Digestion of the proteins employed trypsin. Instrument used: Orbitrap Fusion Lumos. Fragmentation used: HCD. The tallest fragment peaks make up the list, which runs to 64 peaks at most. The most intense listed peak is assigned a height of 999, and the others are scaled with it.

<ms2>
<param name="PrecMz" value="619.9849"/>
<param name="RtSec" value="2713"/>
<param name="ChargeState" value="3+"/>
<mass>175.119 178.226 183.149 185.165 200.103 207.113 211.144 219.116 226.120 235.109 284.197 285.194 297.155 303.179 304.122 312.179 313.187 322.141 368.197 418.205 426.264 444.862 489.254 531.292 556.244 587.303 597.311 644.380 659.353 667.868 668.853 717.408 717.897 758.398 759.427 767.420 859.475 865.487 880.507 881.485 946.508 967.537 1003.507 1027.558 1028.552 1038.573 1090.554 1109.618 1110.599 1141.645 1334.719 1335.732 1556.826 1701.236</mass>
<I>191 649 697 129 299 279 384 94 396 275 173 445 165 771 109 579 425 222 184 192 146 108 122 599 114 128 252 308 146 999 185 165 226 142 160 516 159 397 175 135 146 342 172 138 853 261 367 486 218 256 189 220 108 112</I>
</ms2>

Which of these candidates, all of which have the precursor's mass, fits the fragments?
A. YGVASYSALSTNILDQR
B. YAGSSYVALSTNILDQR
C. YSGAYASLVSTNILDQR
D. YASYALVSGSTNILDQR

Choose D, YASYALVSGSTNILDQR.

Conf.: confident, 99%
Peak assignments: y1 (175.119), y2 (303.179), y3 (418.205), y4 (531.292), y5 (644.380), y7 (859.475), y8 (946.508), y9 (1003.507), y10 (1090.554), b2 (235.109), b3 (322.141), b5 (556.244), a2 (207.113), internal-ALV (284.197)
Looks chimeric with: AAGILVPQAASIGIAVDHR (3+), giving b3 (200.103), y2 (312.179), b4 (313.187), y5 (597.311), y7 (767.420), y8 (880.507), y9 (967.537), y10 (1038.573), y11 (1109.618), y13 (1334.719)